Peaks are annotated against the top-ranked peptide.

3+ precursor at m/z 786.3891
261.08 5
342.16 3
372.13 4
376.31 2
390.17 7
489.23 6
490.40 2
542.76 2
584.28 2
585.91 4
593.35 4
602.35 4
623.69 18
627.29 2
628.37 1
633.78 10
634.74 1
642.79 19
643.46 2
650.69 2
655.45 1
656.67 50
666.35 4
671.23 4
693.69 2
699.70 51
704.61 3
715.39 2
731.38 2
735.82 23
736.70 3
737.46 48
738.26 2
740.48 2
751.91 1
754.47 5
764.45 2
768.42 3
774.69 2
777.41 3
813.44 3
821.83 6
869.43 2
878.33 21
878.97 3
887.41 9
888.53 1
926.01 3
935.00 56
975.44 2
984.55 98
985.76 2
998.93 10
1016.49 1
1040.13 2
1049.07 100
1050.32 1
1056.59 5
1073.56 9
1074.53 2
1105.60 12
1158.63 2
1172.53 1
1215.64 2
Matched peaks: 261.08 -> y2 +LE | 390.17 -> y3 +E | 489.23 -> y4 +V | 602.35 -> y5 +L | 715.39 -> y6 +L | 887.41 -> y8 +GD | 1073.56 -> y10 +GE | 542.76 -> b8^2+ | 593.35 -> b9^2+ +T | 642.79 -> b10^2+ +V | 671.23 -> b11^2+ +G | 735.82 -> b12^2+ +E | 821.83 -> b14^2+ +GD | 878.33 -> b15^2+ +L | 935.00 -> b16^2+ +L | 984.55 -> b17^2+ +V | 1049.07 -> b18^2+ +E | 1105.60 -> b19^2+ +L | 372.13 -> y3-H2O | 633.78 -> b10-H2O^2+ | 926.01 -> b16-H2O^2+ | 975.44 -> b17-H2O^2+ | 1040.13 -> b18-H2O^2+ | 490.40 -> y4 iso1 | 888.53 -> y8 iso1 | 1074.53 -> y10 iso1
Candidate peptides:
1. (+229.16)-SVHC(+57.02)QAGDTVGEGDLLVELE - 99%
Modified residues: a TMT 6/10/11-plex tag on the N-terminus and carbamidomethylation on C4
Bond coverage: 11 of 19
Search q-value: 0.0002
Source protein: Propionyl-CoA carboxylase alpha chain, mitochondrial (PCCA, P05165)
Observed mass: 2356.145 Da
Residues the ladder does not order: S1-D8, G13-D14

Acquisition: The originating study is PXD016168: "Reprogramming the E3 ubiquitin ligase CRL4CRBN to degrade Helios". Material from Homo sapiens was analysed. Sample conditions: run type: fraction series; strain: Jurkat; material: cells; health: T-cell acute lymphoblastic leukemia cell line; time: 4 hours; tmt channels: vehicle (DMSO) x3, ALV1 1 µM, ALV2 1 µM; fraction: 4. Digestion was done with trypsin. For these measurements the instrument was Orbitrap Fusion Lumos and fragmentation was done by CID. Fragment tolerance: 0.5 m/z.